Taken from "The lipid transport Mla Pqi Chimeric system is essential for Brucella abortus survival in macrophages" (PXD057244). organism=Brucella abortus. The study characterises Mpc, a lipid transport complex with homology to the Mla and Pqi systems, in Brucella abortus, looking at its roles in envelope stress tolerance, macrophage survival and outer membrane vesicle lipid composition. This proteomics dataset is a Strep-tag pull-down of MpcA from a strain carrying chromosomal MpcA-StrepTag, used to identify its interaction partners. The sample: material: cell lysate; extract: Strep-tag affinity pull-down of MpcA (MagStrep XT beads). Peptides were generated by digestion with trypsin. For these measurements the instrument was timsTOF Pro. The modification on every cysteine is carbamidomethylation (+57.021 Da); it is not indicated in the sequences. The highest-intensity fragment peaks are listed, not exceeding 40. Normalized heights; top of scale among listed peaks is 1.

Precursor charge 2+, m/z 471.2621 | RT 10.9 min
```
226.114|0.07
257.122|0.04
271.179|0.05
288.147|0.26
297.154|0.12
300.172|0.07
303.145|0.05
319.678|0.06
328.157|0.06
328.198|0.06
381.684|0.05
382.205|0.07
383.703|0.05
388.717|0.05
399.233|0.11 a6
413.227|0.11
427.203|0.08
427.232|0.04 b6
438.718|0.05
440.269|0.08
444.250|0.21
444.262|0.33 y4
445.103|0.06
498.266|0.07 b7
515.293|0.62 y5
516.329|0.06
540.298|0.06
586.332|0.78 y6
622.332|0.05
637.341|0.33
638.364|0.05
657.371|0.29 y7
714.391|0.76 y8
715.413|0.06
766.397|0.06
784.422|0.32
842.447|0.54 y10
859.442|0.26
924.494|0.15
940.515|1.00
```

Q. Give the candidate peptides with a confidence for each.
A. VGAGAAAPTAR
Confidence: 0.99
Next best: none in contention

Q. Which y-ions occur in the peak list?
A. y4, y5, y6, y7, y8 and y10.